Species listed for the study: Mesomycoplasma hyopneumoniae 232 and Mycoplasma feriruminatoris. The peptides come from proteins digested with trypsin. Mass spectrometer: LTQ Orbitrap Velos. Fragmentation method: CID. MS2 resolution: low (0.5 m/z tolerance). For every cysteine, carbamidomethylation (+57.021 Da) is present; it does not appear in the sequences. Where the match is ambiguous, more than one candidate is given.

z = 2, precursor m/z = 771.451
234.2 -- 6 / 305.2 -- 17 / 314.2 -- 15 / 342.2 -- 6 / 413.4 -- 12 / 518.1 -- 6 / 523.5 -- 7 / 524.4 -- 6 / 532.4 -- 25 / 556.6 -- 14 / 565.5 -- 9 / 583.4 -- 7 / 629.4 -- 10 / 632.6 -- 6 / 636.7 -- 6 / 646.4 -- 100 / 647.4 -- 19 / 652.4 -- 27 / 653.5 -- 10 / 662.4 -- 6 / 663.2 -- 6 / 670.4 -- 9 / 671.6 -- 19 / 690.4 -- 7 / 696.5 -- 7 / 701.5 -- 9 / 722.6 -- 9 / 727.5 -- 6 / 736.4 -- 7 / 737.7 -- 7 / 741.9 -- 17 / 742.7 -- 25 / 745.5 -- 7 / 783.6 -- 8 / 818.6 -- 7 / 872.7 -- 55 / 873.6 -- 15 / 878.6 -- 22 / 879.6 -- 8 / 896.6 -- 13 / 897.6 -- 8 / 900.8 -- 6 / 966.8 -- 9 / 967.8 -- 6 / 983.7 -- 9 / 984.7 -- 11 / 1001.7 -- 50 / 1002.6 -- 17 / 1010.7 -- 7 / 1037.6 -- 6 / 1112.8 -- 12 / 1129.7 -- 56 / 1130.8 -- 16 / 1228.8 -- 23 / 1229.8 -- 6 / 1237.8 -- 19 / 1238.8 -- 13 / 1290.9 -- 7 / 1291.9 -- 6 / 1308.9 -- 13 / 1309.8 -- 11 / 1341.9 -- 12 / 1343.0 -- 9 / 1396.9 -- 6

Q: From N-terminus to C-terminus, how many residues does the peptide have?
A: It contains 14 residues.

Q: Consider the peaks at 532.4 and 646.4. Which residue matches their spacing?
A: It works out to 114.0, which fits asparagine (N) (residue mass 114.0).

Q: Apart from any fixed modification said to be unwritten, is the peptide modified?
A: No, nothing to report.

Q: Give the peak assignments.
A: 234.2 is y2 +SK; 305.2 is y3 +A; 532.4 is y5 +NI; 646.4 is y6 +N; 872.7 is y8 +LI; 1001.7 is y9 +E; 1129.7 is y10 +Q; 565.5 is y10++; 1228.8 is y11 +V; 1341.9 is y12 +L; 671.6 is y12++; 314.2 is b3 +TVL; 413.4 is b4 +V; 670.4 is b6 +QE; 783.6 is b7 +L; 896.6 is b8 +I; 1010.7 is b9 +N; 1237.8 is b11 +NI; 1308.9 is b12 +A; 629.4 is y6-NH3; 983.7 is y9-H2O; 984.7 is y9-NH3; 1112.8 is y10-NH3; 556.6 is y10-H2O++; 523.5 is b5-H2O; 652.4 is b6-H2O; 878.6 is b8-H2O; 1290.9 is b12-H2O; 647.4 is y6 13C; 873.6 is y8 13C; 897.6 is b8 13C; 1002.6 is y9 13C; 1130.8 is y10 13C; 1229.8 is y11 13C; 1238.8 is b11 13C; 1309.8 is b12 13C; 1343.0 is y12 13C

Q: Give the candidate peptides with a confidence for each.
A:
1) TVLVQELINNIASK - 0.99

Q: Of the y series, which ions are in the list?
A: y2, y3, y5, y6, y8, y9, y10, y11 and y12.